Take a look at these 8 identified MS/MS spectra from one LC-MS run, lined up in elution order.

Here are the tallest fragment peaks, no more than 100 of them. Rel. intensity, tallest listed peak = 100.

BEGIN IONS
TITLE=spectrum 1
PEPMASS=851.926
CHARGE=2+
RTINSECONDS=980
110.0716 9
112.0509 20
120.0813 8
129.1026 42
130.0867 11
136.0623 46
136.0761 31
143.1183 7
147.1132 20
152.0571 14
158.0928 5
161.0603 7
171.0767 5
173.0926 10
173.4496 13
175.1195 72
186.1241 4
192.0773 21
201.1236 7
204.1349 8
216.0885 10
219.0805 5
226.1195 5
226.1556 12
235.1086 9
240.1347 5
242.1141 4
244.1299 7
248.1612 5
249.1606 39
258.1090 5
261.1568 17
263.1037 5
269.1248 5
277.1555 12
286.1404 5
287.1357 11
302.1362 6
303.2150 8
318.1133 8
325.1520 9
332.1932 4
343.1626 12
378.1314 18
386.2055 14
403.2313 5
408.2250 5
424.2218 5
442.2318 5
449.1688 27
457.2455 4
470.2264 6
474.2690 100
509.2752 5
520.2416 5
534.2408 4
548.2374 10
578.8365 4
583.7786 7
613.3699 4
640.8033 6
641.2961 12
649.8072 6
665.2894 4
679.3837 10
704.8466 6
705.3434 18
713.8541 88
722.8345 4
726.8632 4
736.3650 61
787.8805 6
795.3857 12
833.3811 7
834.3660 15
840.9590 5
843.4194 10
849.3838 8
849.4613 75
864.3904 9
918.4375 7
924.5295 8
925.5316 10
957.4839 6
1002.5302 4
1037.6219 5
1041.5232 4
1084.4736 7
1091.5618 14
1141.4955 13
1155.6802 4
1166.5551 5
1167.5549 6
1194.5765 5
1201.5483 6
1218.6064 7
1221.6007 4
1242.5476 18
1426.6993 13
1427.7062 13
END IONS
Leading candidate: LYPKEDRYETFNK 0.99
Annotated peaks: y1 (147.1132), y2 (261.1568), y3 (408.2250), y4 (509.2752), y7 (957.4839), y9 (1201.5483), y11 (1426.6993), y11++ (713.8541), y12++ (795.3857), b2 (277.1555), b9 (1194.5765), y1-H2O (129.1026), y1-NH3 (130.0867), y2-NH3 (244.1299), y11-H2O++ (704.8466), y11-NH3++ (705.3434), a2 (249.1606), precursor-NH3++ (843.4194), internal PKED (470.2264), imm. F (120.0813), imm. Y (136.0761), y11 isotope (1427.7062)

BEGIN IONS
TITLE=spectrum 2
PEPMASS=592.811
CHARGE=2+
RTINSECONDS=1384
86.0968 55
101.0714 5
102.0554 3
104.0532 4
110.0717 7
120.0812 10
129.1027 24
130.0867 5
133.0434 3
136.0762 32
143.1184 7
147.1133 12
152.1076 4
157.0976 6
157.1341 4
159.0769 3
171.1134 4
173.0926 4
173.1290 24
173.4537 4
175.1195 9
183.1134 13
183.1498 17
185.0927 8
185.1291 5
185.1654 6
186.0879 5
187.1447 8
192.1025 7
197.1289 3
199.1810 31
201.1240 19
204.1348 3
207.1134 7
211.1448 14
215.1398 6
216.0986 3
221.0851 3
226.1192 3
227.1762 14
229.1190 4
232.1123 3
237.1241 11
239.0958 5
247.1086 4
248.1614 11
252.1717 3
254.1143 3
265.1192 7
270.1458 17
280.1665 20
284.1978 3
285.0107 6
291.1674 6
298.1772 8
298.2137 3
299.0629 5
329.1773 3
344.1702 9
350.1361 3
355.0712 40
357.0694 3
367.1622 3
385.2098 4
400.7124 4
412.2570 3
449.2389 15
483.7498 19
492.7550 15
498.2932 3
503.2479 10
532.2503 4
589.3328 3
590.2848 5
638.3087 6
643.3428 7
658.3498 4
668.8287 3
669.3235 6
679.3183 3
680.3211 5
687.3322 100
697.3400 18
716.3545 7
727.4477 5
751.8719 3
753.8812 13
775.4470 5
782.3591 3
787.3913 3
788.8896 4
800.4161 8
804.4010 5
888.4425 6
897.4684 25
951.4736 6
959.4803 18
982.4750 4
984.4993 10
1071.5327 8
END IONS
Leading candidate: ISSPLPSPDGSK 0.99
Annotated peaks: y1 (147.1133), y3 (291.1674), y5 (503.2479), y6 (590.2848), y7 (687.3322), y7++ (344.1702), y8 (800.4161), y8++ (400.7124), y9 (897.4684), y9++ (449.2389), y10 (984.4993), y10++ (492.7550), y11 (1071.5327), b2 (201.1240), b4 (385.2098), b5 (498.2932), b10 (951.4736), y1-H2O (129.1027), y1-NH3 (130.0867), y7-H2O (669.3235), y10-H2O++ (483.7498), b2-H2O (183.1134), b3-H2O (270.1458), a2 (173.1290), internal SP-CO (157.0976), internal PL-CO (183.1498), internal SP (185.0927), internal PL (211.1448), internal SPL-H2O (280.1665), internal SPL (298.1772), imm. L/I (86.0968)

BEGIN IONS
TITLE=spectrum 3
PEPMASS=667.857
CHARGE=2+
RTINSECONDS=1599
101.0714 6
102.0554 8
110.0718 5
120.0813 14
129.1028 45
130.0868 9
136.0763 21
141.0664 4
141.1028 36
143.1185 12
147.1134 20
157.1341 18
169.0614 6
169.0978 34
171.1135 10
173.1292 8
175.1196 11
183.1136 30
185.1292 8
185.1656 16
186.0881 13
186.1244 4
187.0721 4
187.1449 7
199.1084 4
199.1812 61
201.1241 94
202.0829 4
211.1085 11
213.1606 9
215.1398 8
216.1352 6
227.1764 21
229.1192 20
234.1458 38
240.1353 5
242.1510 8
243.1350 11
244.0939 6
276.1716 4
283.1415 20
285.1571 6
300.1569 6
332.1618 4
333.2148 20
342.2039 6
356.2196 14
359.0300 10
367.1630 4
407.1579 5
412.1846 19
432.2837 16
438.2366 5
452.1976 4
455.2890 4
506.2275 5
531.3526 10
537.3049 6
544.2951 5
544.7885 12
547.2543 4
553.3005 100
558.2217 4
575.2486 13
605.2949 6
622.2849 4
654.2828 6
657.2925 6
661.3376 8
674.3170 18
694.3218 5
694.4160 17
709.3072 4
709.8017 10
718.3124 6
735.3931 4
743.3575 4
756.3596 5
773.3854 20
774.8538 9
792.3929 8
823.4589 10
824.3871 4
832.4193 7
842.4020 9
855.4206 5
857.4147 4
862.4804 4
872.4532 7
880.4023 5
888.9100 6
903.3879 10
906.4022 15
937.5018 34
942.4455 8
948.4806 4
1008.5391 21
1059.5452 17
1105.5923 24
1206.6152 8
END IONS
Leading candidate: KFGGLNEVESVR 0.90
Annotated peaks: y1 (175.1196), y7 (832.4193), y10 (1059.5452), y11 (1206.6152), b2 (276.1716), imm. E (102.0554), imm. F (120.0813)

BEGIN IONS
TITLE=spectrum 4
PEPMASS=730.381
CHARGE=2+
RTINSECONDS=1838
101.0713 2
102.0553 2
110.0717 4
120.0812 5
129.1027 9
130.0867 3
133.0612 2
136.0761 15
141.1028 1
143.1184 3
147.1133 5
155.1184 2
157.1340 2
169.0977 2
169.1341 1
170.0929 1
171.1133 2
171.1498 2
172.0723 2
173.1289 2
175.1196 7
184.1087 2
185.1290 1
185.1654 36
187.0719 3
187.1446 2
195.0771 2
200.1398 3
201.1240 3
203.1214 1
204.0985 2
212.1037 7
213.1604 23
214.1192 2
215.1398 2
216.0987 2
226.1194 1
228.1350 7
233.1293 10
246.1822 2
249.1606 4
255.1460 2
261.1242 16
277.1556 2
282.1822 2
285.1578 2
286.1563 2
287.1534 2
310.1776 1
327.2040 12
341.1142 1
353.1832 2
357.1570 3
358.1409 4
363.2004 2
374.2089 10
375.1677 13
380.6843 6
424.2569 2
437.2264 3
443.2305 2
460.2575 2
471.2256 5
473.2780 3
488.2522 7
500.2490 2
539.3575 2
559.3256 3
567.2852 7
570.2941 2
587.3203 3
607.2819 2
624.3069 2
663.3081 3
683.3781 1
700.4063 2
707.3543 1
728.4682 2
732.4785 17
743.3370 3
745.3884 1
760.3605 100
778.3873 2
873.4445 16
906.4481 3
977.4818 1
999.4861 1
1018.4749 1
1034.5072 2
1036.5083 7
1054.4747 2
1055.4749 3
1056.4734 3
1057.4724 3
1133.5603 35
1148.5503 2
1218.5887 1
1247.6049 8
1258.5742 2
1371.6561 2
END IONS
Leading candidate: VINPYLPGNESTR 0.99
Annotated peaks: y1 (175.1196), y3 (363.2004), y6 (663.3081), y7 (760.3605), y7++ (380.6843), y8 (873.4445), y8++ (437.2264), y9 (1036.5083), y10 (1133.5603), y10++ (567.2852), y11 (1247.6049), y11++ (624.3069), b2 (213.1604), b3 (327.2040), b4 (424.2569), b5 (587.3203), b6 (700.4063), y7-NH3 (743.3370), b3-NH3 (310.1776), b5-NH3 (570.2941), b6-NH3 (683.3781), a2 (185.1654), a5 (559.3256), internal GN (172.0723), internal NP-CO (184.1087), internal IN-CO (200.1398), internal NP (212.1037), internal IN (228.1350), internal PY-CO (233.1293), internal YL-CO (249.1606), internal PY (261.1242), internal YL (277.1556), internal PYL (374.2089), internal NPY (375.1677), internal INPY (488.2522), imm. E (102.0553), imm. Y (136.0761)

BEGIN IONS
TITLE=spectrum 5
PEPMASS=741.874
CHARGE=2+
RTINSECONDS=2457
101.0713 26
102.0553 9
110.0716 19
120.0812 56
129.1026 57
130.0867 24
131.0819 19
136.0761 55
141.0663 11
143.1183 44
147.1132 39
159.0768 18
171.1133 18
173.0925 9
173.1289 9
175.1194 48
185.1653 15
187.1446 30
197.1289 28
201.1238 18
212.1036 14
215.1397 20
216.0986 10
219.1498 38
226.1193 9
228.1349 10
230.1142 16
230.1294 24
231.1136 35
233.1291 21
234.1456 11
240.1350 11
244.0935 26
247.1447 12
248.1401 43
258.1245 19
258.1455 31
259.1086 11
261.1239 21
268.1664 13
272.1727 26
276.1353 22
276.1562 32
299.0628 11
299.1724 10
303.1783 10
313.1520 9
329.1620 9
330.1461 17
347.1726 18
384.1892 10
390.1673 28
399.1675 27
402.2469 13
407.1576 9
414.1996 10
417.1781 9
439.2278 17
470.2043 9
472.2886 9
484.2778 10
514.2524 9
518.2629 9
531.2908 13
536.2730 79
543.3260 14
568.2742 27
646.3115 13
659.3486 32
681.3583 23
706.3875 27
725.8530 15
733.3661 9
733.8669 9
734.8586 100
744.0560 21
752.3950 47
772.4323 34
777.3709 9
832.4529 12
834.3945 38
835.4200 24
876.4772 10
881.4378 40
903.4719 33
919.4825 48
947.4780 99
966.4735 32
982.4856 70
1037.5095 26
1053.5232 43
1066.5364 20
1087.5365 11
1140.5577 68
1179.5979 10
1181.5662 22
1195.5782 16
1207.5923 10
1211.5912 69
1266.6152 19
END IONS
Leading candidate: RAC(cam)EFLGLPYEK 0.90
Annotated peaks: y1 (147.1132), y2 (276.1562), y4 (536.2730), b6 (777.3709), b7 (834.3945), b8 (947.4780), b10 (1207.5923), y1-H2O (129.1026), y1-NH3 (130.0867), y2-H2O (258.1455), y4-H2O (518.2629), b9-NH3++ (514.2524), a8 (919.4825), a10 (1179.5979), precursor-NH3++ (733.3661), internal GLP (268.1664), internal PYE (390.1673), imm. E (102.0553), imm. F (120.0812), imm. Y (136.0761), precursor-NH3++ isotope (733.8669)
Likely interfering peptide: AVQDYMIQEVQR, charge 2, m/z 740.37; its peaks: b2 (171.1133), y1 (175.1194), b3 (299.1724), y2 (303.1783), y3 (402.2469), b4 (414.1996), y4 (531.2908), y5 (659.3486), y6 (772.4323), y7 (903.4719), y8 (1066.5364), y9 (1181.5662)

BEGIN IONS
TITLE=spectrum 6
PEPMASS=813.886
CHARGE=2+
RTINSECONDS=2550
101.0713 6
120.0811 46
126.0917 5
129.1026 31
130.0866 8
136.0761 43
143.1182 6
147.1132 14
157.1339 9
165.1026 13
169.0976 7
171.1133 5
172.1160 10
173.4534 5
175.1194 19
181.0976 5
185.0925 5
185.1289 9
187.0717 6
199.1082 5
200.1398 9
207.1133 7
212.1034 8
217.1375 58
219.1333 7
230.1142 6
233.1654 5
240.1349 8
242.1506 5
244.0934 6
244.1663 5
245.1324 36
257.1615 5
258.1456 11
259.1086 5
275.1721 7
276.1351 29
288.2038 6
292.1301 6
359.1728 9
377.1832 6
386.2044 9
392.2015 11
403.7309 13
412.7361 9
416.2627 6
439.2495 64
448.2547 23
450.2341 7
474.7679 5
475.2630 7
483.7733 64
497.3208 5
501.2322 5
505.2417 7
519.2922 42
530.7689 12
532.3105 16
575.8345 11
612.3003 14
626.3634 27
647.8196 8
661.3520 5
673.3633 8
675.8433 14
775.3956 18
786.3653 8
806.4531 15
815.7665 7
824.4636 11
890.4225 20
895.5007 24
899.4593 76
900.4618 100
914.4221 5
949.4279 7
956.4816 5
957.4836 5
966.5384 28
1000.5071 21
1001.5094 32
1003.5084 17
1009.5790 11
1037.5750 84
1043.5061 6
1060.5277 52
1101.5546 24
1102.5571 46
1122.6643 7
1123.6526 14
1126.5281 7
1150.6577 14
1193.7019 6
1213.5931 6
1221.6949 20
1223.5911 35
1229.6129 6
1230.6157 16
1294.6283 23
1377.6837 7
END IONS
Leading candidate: KEHGGDIDAAC(cam)GQLR 0.90
Annotated peaks: y1 (175.1194), y2 (288.2038), y3 (416.2627), y7 (775.3956), y8 (890.4225), y9 (1003.5084), b2 (258.1456), b2-H2O (240.1349), imm. Q (101.0713)

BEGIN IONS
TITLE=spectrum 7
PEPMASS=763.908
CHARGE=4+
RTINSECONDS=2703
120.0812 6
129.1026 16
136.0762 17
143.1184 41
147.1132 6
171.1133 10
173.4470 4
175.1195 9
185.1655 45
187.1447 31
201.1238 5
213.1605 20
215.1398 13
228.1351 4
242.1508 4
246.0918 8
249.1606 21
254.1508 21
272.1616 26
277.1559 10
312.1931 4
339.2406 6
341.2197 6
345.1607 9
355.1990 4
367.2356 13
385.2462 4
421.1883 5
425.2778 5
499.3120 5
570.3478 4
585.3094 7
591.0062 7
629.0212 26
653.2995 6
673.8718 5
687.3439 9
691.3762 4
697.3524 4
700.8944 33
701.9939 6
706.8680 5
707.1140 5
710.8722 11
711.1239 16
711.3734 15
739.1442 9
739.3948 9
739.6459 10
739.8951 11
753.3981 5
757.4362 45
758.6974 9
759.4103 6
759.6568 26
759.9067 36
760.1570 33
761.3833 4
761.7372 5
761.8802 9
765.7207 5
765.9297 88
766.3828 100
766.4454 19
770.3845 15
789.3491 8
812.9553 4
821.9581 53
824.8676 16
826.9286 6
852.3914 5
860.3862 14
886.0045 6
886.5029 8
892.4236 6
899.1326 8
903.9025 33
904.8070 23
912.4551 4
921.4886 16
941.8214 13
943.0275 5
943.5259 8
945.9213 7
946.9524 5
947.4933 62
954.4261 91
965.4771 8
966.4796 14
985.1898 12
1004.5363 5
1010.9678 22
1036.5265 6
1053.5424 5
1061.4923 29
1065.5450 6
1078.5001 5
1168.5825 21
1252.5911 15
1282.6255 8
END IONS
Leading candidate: VLQGERPMAADNKELGNFQLTGIAPARR 0.90
Annotated peaks: y1 (175.1195), y4 (499.3120), y5 (570.3478), y13++ (700.8944), y14++ (757.4362), y15++ (821.9581), y16++ (886.0045), y16+++ (591.0062), y17++ (943.0275), y17+++ (629.0212), y25+++ (904.8070), y26+++ (947.4933), y26++++ (710.8722), y27+++ (985.1898), y27++++ (739.1442), b2 (213.1605), b3 (341.2197), b11 (1168.5825), b12 (1282.6255), b14++ (770.3845), b15++ (826.9286), b17++ (912.4551), y15-H2O++ (812.9553), b10-NH3 (1036.5265), b13-NH3++ (697.3524), b14-H2O++ (761.3833), a2 (185.1655), precursor-H2O++++ (759.4103), precursor-NH3++++ (759.6568), internal GIA (242.1508), internal LTG-H2O (254.1508), internal LTG (272.1616), internal LTGI (385.2462), imm. F (120.0812), y26++++ isotope (711.1239), y26++++ 2nd isotope (711.3734), y27++++ isotope (739.3948), y27++++ 2nd isotope (739.6459), y27++++ 3rd isotope (739.8951), precursor-NH3++++ isotope (759.9067), precursor-NH3++++ 2nd isotope (760.1570), y16++ isotope (886.5029), y17++ isotope (943.5259)

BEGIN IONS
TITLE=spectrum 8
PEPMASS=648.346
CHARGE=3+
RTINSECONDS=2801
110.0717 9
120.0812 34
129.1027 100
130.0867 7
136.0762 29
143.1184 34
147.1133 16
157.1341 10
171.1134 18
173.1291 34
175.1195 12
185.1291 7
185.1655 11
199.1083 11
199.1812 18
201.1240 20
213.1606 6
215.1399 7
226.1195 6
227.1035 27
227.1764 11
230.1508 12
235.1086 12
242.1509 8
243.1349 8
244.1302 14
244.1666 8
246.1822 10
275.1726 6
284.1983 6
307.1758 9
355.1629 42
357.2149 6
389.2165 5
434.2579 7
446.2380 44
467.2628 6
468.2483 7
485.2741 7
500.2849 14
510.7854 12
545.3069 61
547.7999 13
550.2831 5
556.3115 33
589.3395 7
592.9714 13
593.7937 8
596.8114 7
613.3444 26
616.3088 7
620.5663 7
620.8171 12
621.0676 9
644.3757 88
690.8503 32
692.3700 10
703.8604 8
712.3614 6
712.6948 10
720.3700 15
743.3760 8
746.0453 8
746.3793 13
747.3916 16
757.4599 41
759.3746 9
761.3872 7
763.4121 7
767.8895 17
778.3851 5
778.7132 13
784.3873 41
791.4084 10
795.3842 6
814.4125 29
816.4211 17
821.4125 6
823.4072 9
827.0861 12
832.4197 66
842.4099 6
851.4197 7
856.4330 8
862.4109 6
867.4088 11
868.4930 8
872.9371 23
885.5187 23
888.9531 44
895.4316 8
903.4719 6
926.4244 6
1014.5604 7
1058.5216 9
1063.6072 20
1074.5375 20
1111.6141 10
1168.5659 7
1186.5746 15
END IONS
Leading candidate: ENKIEFAPEQIVVGNGAK 0.99
Annotated peaks: y1 (147.1133), y3 (275.1726), y4 (389.2165), y5 (446.2380), y6 (545.3069), y7 (644.3757), y8 (757.4599), y9 (885.5187), y10 (1014.5604), y11 (1111.6141), y11++ (556.3115), b4 (485.2741), b6 (761.3872), b7 (832.4197), b9 (1058.5216), b10 (1186.5746), b10++ (593.7937), y1-H2O (129.1027), y1-NH3 (130.0867), y2-NH3 (201.1240), y9-NH3 (868.4930), y11-NH3++ (547.7999), b3-NH3 (355.1629), b4-H2O (467.2628), b4-NH3 (468.2483), b6-H2O (743.3760), b7-H2O (814.4125), b10-H2O (1168.5659), internal IV-CO (185.1655), internal PE-CO (199.1083), internal IV (213.1606), internal IE-CO (215.1399), internal PE (227.1035), internal QI (242.1509), internal IE (243.1349), imm. F (120.0812)

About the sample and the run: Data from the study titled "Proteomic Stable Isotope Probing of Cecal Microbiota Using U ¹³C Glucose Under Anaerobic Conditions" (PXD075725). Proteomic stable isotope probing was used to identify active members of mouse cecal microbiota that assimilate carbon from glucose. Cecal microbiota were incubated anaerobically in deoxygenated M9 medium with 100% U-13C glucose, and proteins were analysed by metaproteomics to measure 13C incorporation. Sample details: organism: mouse cecal microbiota; treatment: 100% U-13C glucose labelling; medium: deoxygenated M9 medium with 0.3 g/L sodium thioglycolate; setting: anaerobic incubation. enzyme=trypsin. Instrument = Orbitrap Fusion Lumos; fragmentation = HCD.